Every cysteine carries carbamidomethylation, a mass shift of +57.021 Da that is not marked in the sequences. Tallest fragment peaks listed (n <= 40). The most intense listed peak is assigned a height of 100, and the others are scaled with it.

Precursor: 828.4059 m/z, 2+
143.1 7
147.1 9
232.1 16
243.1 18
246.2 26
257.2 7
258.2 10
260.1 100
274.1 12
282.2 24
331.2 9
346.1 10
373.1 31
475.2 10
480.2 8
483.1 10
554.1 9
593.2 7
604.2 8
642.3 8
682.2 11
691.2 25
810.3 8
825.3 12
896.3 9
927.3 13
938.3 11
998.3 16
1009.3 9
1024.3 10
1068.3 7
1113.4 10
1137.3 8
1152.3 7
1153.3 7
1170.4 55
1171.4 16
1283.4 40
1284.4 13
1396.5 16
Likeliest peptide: VCILGDAVHSEEAQK (0.99)
PTMs: only the fixed ones
Formula: C69H114N20O25S
Theoretical neutral mass: 1654.7985 Da
Share of listed intensity explained: 68%
Measured neutral mass: 1654.797 Da
What each peak is: 147.1 [y1+]; 232.1 [a2+]; 257.2 [y2-H2O+]; 258.2 [y2-NH3+]; 260.1 [b2+]; 346.1 [y3+]; 373.1 [b3+]; 475.2 [y4+]; 483.1 [b9++]; 604.2 [y5+]; 642.3 [y12++]; 691.2 [y6+]; 810.3 [b8-H2O+ or y7-H2O+]; 927.3 [y8+]; 998.3 [y9+]; 1113.4 [y10+]; 1152.3 [y11-H2O+]; 1170.4 [y11+]; 1171.4 [y11+ M+1]; 1283.4 [y12+]; 1284.4 [y12+ M+1]; 1396.5 [y13+]

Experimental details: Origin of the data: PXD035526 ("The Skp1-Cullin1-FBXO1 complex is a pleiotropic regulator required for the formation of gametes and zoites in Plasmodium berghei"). The sample was taken from Plasmodium berghei anka. The study examines the role of the SKP1/Cullin1/FBXO1 E3 ubiquitin ligase complex across Plasmodium berghei development. These runs are anti-HA co-immunoprecipitations of HA-tagged complex components (for example RBX1, SKP1, FBXO1, FBXL2, CDPK1) from purified gametocytes or ookinetes, compared with untagged wild-type controls, to identify interacting proteins. Experimental condition: strain: ANKA; extract: anti-HA co-immunoprecipitation. Fragment m/z values are accurate only to about 0.5.